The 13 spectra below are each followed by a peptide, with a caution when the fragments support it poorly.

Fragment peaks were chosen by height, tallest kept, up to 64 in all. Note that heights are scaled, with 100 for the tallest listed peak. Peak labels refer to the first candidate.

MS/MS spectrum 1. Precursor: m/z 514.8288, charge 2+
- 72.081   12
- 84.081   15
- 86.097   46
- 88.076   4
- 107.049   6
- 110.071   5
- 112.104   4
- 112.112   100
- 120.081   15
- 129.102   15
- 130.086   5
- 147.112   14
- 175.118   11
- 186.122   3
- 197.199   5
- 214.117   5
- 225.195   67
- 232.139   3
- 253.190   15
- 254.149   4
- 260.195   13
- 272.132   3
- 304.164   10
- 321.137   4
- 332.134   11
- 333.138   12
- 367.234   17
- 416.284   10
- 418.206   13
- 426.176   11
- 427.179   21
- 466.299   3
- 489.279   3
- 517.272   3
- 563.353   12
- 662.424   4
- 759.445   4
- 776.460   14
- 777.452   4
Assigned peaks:
- 147.11: y1 +K
- 260.20: y2 +I
- 416.28: y4 +GV
- 563.35: y5 +F
- 662.42: y6 +V
- 776.46: y7 +N
- 253.19: b2 +[+26.0157]-IL
- 367.23: b3 +N
- 466.30: b4 +V
- 129.10: y1-H2O
- 130.09: y1-NH3
- 759.45: y7-NH3
- 112.11: a1
- 225.20: a2
- 186.12: internal NV-CO
- 214.12: internal NV
- 304.16: internal VFG
- 418.21: internal NVFG
- 72.08: immonium V
- 84.08: immonium K-NH3
- 86.10: immonium L/I
- 120.08: immonium F
Match: [+26.0157]-ILNVFGVIK (prob. 0.85) / something unlisted (prob. 0.15)
Order not fixed by the main ion series: I1-L2, G6-V7

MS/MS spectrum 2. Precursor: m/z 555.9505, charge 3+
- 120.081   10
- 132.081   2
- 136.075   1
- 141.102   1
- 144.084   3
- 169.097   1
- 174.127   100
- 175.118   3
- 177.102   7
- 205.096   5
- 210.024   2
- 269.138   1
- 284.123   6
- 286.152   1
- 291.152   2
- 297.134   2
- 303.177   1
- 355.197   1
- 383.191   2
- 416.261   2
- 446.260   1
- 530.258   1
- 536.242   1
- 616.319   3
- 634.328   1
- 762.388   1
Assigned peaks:
- 175.12: y1 +R
- 303.18: y2 +Q
- 416.26: y3 +L
- 634.33: y4 +W[+31.9898]
- 762.39: y5 +Q
- 205.10: b2 +GF
- 286.15: y2-NH3
- 616.32: y4-H2O
- 177.10: a2
- 120.08: immonium F
Match: GFAPADVFVQW[+31.9898]LQR (prob. 0.40) / something unlisted (prob. 0.60)

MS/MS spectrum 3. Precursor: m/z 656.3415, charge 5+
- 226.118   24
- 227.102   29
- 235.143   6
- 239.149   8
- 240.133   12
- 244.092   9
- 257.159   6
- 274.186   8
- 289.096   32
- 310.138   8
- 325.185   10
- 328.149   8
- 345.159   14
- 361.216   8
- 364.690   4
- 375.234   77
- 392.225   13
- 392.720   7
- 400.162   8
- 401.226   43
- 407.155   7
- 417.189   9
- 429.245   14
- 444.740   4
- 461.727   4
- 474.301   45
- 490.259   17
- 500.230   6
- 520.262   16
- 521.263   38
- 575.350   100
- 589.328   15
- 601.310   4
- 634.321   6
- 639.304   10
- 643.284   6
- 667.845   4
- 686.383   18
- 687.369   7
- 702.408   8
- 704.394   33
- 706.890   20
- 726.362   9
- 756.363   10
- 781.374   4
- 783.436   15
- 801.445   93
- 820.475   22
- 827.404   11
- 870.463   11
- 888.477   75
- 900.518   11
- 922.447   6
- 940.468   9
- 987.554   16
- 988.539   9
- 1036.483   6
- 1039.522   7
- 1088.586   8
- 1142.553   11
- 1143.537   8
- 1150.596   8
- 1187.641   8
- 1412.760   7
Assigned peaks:
- 274.19: y2 +VR
- 375.23: y3 +T
- 474.30: y4 +V
- 575.35: y5 +T
- 704.39: y6 +E
- 801.45: y7 +P
- 401.23: y7^2
- 888.48: y8 +S
- 444.74: y8^2
- 987.55: y9 +V
- 1150.60: y10 +Y
- 345.16: b3 +ALC[+57.0215]
- 601.31: b5 +QK
- 827.40: b7 +PE
- 1142.55: b10 +ISN[+0.9840]
- 257.16: y2-NH3
- 686.38: y6-H2O
- 687.37: y6-NH3
- 783.44: y7-H2O
- 392.23: y7-H2O^2
- 870.46: y8-H2O
- 227.10: internal PE
- 244.09: internal DQ
- 289.10: internal C[+57.0215]Q
- 310.14: internal PET-H2O
- 328.15: internal PET
- 407.16: internal DQY
- 417.19: internal C[+57.0215]QK
Match: ALC[+57.0215]QKPEISN[+0.9840]GKLSVEKDQYVSPETVTVR via the M+1 peak (prob. 0.90)
Order not fixed by the main ion series: A1-C3, Q4-K5, P6-E7, I8-N10, G11-Q19, V28-R29

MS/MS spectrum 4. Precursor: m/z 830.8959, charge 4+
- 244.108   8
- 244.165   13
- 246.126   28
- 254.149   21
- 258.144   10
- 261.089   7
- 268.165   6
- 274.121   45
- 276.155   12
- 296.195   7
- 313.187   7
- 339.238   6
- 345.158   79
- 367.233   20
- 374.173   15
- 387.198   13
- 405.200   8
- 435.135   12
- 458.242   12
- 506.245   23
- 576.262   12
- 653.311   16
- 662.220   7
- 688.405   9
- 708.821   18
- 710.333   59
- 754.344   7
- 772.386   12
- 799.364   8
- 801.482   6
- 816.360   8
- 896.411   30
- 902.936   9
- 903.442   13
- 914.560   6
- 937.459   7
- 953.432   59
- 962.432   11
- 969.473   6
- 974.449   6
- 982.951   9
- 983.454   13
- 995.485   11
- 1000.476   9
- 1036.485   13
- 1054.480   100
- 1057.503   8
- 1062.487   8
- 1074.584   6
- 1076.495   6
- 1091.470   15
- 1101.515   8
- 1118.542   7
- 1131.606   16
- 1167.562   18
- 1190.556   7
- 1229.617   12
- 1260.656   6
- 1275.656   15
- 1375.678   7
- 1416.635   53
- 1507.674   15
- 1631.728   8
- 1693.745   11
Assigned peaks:
- 276.16: y2 +EK
- 405.20: y3 +E
- 506.25: y4 +T
- 653.31: y5 +F
- 710.33: y6 +G
- 896.41: y7 +W
- 953.43: y8 +G
- 1054.48: y9 +T
- 1167.56: y10 +I
- 345.16: b3 +AIC[+57.0215]
- 458.24: b4 +L
- 1000.48: b9
- 1101.52: b10 +T
- 1229.62: b11 +K
- 902.94: b16^2
- 982.95: b17^2 +C[+57.0215]
- 258.14: y2-H2O
- 983.45: b9-NH3
- 974.45: b17-NH3^2
- 244.11: internal GW
- 246.13: internal IC[+57.0215]-CO
- 274.12: internal IC[+57.0215]
- 313.19: internal PSK
- 576.26: internal PVYTD
- 903.44: b16^2 iso1
Match: AIC[+57.0215]LPSKDDTKPVYTDC[+57.0215]WITGWGFTEEK via the M+3 peak (prob. 0.99)
Order not fixed by the main ion series: A1-C3, P5-D9, P12-D16, E27-K28

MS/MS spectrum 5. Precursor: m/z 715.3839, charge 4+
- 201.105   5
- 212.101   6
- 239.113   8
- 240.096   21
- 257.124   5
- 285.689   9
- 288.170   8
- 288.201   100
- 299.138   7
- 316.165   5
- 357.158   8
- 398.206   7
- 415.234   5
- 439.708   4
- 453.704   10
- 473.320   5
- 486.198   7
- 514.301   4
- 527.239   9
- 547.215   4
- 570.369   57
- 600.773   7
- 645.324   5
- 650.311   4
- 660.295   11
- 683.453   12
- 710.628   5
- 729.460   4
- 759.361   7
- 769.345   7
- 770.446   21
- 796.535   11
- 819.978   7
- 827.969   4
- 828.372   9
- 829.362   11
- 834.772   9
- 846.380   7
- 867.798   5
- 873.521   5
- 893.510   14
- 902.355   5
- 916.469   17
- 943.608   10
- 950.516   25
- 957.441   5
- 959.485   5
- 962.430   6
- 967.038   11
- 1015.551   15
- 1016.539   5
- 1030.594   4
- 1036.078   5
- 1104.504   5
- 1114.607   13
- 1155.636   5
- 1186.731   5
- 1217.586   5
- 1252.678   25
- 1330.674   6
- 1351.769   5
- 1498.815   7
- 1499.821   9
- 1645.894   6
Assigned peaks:
- 473.32: y4
- 570.37: y5 +P
- 285.69: y5^2
- 683.45: y6 +I
- 796.54: y7 +I
- 943.61: y8 +F
- 1186.73: y10 +DK
- 950.52: y16^2
- 212.10: b2 +NP
- 547.22: b5 +N[+0.9840]GY
- 660.30: b6 +L
- 759.36: b7 +V
- 959.49: b9 +SI
- 827.97: y14-NH3^2
- 829.36: b8-NH3
- 299.14: a3
- 357.16: internal PMQ
- 486.20: internal PMQE
- 645.32: internal PN[+0.9840]GYLV
Match: NPN[+0.9840]GYLVSIPMQELDDKFIIPGLKR (prob. 0.85) / something unlisted (prob. 0.15)
Order not fixed by the main ion series: N1-P2, N3-Y5, S8-I9, P10-D15, D16-K17, G22-R25

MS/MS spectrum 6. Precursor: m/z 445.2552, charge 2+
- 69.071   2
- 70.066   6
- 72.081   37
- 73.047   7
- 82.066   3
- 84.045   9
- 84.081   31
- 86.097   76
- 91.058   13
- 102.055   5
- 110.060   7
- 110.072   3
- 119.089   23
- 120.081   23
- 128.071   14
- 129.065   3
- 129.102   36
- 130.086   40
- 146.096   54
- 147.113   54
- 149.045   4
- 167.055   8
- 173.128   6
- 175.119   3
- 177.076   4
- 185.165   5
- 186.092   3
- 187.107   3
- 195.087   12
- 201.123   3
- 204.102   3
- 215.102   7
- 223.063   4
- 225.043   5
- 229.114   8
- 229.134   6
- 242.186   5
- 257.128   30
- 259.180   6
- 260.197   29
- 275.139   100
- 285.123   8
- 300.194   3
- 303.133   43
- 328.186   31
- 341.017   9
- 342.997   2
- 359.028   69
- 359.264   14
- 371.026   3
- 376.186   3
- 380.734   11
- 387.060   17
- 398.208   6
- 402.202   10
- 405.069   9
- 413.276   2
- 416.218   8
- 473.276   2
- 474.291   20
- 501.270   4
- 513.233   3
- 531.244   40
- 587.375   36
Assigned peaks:
- 147.11: y1 +K
- 260.20: y2 +I
- 359.26: y3 +V
- 474.29: y4 +D
- 587.38: y5 +L
- 303.13: b2 +[+26.0157]-EF
- 416.22: b3 +L
- 531.24: b4 +D
- 129.10: y1-H2O
- 130.09: y1-NH3
- 242.19: y2-H2O
- 229.13: y4-NH3^2
- 285.12: b2-H2O
- 398.21: b3-H2O
- 513.23: b4-H2O
- 128.07: a1
- 275.14: a2
- 187.11: internal DV-CO
- 215.10: internal DV
- 328.19: internal LDV
- 376.19: internal FLD
- 72.08: immonium V
- 84.05: immonium E-H2O
- 84.08: immonium K-NH3
- 86.10: immonium L/I
- 102.06: immonium E
- 120.08: immonium F
Match: [+26.0157]-EFLDVIK (prob. 0.80) / something unlisted (prob. 0.20)

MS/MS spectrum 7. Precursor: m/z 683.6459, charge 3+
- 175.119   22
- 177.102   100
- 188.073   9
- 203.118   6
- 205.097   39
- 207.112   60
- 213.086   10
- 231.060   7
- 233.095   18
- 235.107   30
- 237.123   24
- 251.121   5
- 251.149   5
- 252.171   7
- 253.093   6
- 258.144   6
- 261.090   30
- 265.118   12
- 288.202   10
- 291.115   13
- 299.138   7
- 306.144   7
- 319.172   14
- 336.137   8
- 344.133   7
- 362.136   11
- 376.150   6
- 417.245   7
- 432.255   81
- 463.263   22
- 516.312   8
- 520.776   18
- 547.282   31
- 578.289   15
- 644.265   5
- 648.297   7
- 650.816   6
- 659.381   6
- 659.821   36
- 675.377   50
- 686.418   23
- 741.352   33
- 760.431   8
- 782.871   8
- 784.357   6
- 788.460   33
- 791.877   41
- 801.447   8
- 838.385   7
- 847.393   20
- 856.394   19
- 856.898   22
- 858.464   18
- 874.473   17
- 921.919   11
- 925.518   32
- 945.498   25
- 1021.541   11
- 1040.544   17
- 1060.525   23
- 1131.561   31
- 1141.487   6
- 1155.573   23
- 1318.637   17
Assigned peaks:
- 175.12: y1 +R
- 319.17: y3 +GS
- 432.26: y4 +L
- 547.28: y5 +D
- 675.38: y6 +K
- 788.46: y7 +L
- 925.52: y8 +H
- 463.26: y8^2
- 1040.54: y9 +D
- 520.78: y9^2
- 1155.57: y10 +D
- 578.29: y10^2
- 1318.64: y11 +Y
- 659.82: y11^2
- 741.35: y12^2 +Y
- 791.88: y13^2 +T
- 856.39: y14^2 +E
- 921.92: y15^2 +M
- 205.10: b2 +GF
- 336.14: b3 +M
- 650.82: y11-H2O^2
- 782.87: y13-H2O^2
- 847.39: y14-H2O^2
- 177.10: a2
- 231.06: internal DD
- 233.10: internal ME-CO
- 237.12: internal TY-CO
- 251.15: internal HL
- 253.09: internal DH
- 258.14: internal LGS
- 261.09: internal ME
- 265.12: internal TY
- 362.14: internal MET
- 856.90: y14^2 iso1
Match: GFMETYYDDHLKDLGSR via the M+2 peak (prob. 0.99)
Order not fixed by the main ion series: G1-F2, G15-S16

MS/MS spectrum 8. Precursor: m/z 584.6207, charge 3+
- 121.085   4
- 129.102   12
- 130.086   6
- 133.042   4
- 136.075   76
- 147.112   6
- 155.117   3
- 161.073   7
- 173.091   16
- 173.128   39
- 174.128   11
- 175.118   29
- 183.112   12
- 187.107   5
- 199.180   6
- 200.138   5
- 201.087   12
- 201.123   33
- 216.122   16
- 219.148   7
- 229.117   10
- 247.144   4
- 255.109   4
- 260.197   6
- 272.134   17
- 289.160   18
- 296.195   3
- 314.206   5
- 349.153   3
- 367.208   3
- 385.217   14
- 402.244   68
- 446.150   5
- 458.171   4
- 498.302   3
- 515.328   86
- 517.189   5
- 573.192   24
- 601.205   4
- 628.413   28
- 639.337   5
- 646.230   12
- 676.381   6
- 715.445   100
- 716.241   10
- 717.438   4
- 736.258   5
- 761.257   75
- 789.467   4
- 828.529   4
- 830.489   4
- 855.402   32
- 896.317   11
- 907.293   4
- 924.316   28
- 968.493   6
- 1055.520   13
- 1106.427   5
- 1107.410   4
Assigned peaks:
- 175.12: y1 +R
- 289.16: y2 +N
- 402.24: y3 +L
- 515.33: y4 +I
- 628.41: y5 +L
- 715.45: y6 +S
- 828.53: y7 +L
- 446.15: b3 +[+57.0215]-MPC[+57.0215]
- 517.19: b4 +A
- 646.23: b5 +E
- 761.26: b6 +D
- 924.32: b7 +Y
- 272.13: y2-NH3
- 385.22: y3-NH3
- 498.30: y4-NH3
- 1106.43: b9-H2O
- 161.07: a1
- 173.09: internal AE-CO
- 173.13: internal LS-CO
- 183.11: internal LS-H2O
- 201.09: internal AE
- 201.12: internal LS
- 296.20: internal LSL-H2O
- 314.21: internal LSL
- 458.17: internal PC[+57.0215]AE
- 573.19: internal PC[+57.0215]AED
- 736.26: internal PC[+57.0215]AEDY
- 133.04: immonium C(cam)
- 136.08: immonium Y
Match: [+57.0215]-MPC[+57.0215]AEDYLSLILNR (prob. 0.75) / something unlisted (prob. 0.25)

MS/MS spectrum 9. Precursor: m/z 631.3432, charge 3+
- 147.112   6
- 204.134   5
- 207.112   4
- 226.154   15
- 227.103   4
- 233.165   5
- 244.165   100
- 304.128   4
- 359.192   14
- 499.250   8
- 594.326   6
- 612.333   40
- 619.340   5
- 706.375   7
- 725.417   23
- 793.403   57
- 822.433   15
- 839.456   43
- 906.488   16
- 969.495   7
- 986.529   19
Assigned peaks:
- 147.11: y1 +K
- 244.17: y2 +P
- 359.19: y3 +D
- 619.34: y5 +FI
- 706.38: y6 +S
- 793.40: y7 +S
- 906.49: y8 +L
- 226.15: b2 +[+26.0157]-KA
- 499.25: b5 +GTD
- 612.33: b6 +L
- 725.42: b7 +L
- 839.46: b8 +N
- 986.53: b9 +F
- 594.33: b6-H2O
- 822.43: b8-NH3
- 969.50: b9-NH3
Match: [+26.0157]-KAGTDLLNFLSSFIDPK (prob. 0.80) / something unlisted (prob. 0.20)

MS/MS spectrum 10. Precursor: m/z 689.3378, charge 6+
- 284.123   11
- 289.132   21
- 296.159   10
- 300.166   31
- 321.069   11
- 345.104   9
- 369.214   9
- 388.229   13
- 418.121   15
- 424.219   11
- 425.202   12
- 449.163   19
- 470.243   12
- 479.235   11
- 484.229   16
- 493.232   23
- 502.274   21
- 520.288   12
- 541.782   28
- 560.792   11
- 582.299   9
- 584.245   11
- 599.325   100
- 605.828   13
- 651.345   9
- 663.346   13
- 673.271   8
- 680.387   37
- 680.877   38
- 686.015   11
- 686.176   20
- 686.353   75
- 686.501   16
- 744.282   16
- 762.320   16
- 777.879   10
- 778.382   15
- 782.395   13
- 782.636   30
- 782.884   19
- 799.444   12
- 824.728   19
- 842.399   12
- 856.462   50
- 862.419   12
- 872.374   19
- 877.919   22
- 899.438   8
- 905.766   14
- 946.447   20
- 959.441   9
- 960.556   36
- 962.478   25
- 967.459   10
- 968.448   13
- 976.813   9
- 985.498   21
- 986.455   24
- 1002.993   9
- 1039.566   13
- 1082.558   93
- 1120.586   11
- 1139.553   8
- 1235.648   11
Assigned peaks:
- 388.23: y3 +VNR
- 502.27: y4 +N
- 599.33: y5 +P
- 300.17: y5^2
- 686.35: y6 +S
- 799.44: y7 +L
- 856.46: y8 +G
- 985.50: y9 +E
- 1082.56: y10 +P
- 541.78: y10^2
- 605.83: y11^2 +K
- 663.35: y12^2 +D
- 777.88: y14^2 +ND
- 842.40: y15^2 +E
- 877.92: y16^2 +A
- 946.45: y17^2 +H
- 1002.99: y18^2 +I
- 1139.55: y20^2 +C[+57.0215]I
- 824.73: y22^3 +GH
- 862.42: y23^3 +L
- 976.81: y26^3 +TLE
- 582.30: y5-NH3
- 296.16: b3-NH3
- 424.22: b4-H2O
- 425.20: b4-NH3
- 584.25: b5-H2O
- 744.28: b6-H2O
- 872.37: b7-H2O
- 493.23: b8-H2O^2
- 284.12: internal PEG
- 289.13: internal C[+57.0215]K
- 321.07: internal C[+57.0215]C[+57.0215]
- 345.10: internal NDD
- 449.16: internal C[+57.0215]C[+57.0215]K
- 778.38: y14^2 iso1
Match: QIAEC[+57.0215]C[+57.0215]KLPTTLELGHC[+57.0215]IIHAENDDKPEGLSPNVNR via the M+2 peak (prob. 0.99)
Order not fixed by the main ion series: Q1-T10, T11-E13, G15-H16, C17-I18, N23-D24, V34-R36

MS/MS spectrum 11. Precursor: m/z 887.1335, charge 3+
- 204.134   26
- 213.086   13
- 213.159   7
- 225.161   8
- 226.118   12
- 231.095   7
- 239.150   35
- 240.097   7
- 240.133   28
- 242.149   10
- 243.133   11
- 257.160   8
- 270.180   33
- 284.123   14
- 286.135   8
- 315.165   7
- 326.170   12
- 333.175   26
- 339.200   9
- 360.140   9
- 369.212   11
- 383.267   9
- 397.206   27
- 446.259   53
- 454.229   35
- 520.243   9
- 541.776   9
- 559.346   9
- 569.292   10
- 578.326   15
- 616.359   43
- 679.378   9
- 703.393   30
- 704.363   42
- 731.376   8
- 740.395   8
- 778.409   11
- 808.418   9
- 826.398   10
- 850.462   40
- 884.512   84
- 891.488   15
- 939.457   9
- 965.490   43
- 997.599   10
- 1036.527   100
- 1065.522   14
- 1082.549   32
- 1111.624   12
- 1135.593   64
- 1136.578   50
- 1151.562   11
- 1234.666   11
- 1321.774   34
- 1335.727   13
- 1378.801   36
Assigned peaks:
- 204.13: y1 +K[+57.0215]
- 333.18: y2 +E
- 446.26: y3 +L
- 559.35: y4 +L
- 616.36: y5 +G
- 703.39: y6 +S
- 850.46: y7 +F
- 965.49: y8 +D
- 1036.53: y9 +A
- 1135.59: y10 +V
- 1234.67: y11 +V
- 257.16: b2 +QK
- 1082.55: b9
- 541.78: b9^2
- 315.17: y2-H2O
- 239.15: b2-H2O
- 240.13: b2-NH3
- 578.33: b5-NH3
- 679.38: b6-NH3
- 808.42: b7-NH3
- 1065.52: b9-NH3
- 704.36: b12-H2O^2
- 213.09: internal TE-H2O
- 226.12: internal PQ
- 231.10: internal TE
- 242.15: internal QI
- 243.13: internal LE
- 270.18: internal VVA
- 339.20: internal PQI
- 360.14: internal TEE
- 569.29: internal PQITE
Match: QKPQITEEQLETVVADFSGLLEK[+57.0215] (prob. 0.70) / QKPQITEEQLETVVADFSGLLE[+57.0215]K (prob. 0.05) / something unlisted (prob. 0.25)
Positional isomers that this scan does not fully resolve.

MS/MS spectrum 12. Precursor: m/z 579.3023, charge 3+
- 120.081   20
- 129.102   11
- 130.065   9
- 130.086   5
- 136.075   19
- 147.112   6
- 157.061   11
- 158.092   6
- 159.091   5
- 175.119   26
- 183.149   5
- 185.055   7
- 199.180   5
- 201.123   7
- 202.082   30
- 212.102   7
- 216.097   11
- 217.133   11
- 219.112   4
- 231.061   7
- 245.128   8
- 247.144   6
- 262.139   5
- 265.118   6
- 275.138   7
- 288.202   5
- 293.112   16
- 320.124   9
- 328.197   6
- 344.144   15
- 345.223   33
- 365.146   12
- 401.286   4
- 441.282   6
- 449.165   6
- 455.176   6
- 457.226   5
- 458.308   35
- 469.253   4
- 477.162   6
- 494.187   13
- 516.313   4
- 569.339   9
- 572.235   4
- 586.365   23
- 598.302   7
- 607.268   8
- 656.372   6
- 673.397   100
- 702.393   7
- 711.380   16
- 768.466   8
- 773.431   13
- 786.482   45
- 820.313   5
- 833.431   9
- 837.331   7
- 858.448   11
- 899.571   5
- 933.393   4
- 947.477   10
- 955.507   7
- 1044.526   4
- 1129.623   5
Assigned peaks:
- 175.12: y1 +R
- 288.20: y2 +I
- 345.22: y3 +G
- 458.31: y4 +L
- 586.37: y5 +Q
- 673.40: y6 +S
- 786.48: y7 +L
- 899.57: y8 +I
- 1129.62: y10 +N[+0.9840]D
- 202.08: b2 +SN
- 365.15: b3 +Y
- 494.19: b4 +E
- 607.27: b5 +L
- 837.33: b7 +N[+0.9840]D
- 158.09: y1-NH3
- 328.20: y3-NH3
- 441.28: y4-NH3
- 569.34: y5-NH3
- 656.37: y6-NH3
- 768.47: y7-H2O
- 185.06: b2-NH3
- 477.16: b4-NH3
- 201.12: internal LS
- 216.10: internal SQ
- 231.06: internal N[+0.9840]D
- 265.12: internal YE-CO
- 293.11: internal YE
- 344.14: internal LN[+0.9840]D
- 457.23: internal LN[+0.9840]DI
- 136.08: immonium Y
Match: SNYELN[+0.9840]DILSQLGIR (prob. 0.95)
Order not fixed by the main ion series: S1-N2, N6-D7

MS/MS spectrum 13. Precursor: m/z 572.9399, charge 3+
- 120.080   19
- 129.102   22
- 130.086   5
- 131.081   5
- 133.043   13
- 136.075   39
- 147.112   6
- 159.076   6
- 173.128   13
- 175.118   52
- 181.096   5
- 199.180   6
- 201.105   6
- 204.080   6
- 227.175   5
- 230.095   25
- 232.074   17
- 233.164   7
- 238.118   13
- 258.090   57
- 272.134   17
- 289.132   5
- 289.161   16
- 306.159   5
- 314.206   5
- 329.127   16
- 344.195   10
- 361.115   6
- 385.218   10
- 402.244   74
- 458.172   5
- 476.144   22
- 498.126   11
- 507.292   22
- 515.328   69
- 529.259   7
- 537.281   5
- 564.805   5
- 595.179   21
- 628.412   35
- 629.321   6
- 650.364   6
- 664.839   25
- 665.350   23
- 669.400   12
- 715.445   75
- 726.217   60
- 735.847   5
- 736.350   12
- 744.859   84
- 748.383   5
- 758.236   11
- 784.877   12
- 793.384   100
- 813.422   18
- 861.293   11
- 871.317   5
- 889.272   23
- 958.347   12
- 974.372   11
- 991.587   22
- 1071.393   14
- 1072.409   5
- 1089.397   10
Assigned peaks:
- 175.12: y1 +R
- 289.16: y2 +N
- 402.24: y3 +L
- 515.33: y4 +I
- 628.41: y5 +L
- 715.45: y6 +S
- 991.59: y8 +YL
- 564.81: y9^2 +D[+21.9819]
- 629.32: y10^2 +E
- 664.84: y11^2 +A
- 744.86: y12^2 +C[+57.0215]
- 793.38: y13^2 +P
- 529.26: y13^3
- 726.22: b6
- 889.27: b7 +Y
- 1089.40: b9 +LS
- 272.13: y2-NH3
- 385.22: y3-NH3
- 735.85: y12-H2O^2
- 736.35: y12-NH3^2
- 784.88: y13-NH3^2
- 1071.39: b9-H2O
- 201.11: a2
- 199.18: internal LI-CO
- 204.08: internal C[+57.0215]A-CO
- 227.18: internal LI
- 230.10: internal PC[+57.0215]-CO
- 232.07: internal C[+57.0215]A
- 258.09: internal PC[+57.0215]
- 314.21: internal LSL
- 329.13: internal PC[+57.0215]A
- 361.12: internal C[+57.0215]AE
- 458.17: internal PC[+57.0215]AE
- 498.13: internal C[+57.0215]AED[+21.9819]
- 595.18: internal PC[+57.0215]AED[+21.9819]
- 758.24: internal PC[+57.0215]AED[+21.9819]Y
- 133.04: immonium C(cam)
- 136.08: immonium Y
Match: MPC[+57.0215]AEDYLSLILNR + a sodium ion in place of a proton (+21.982 Da) (site open) (prob. 0.90)

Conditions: Proteolysis was carried out with trypsin.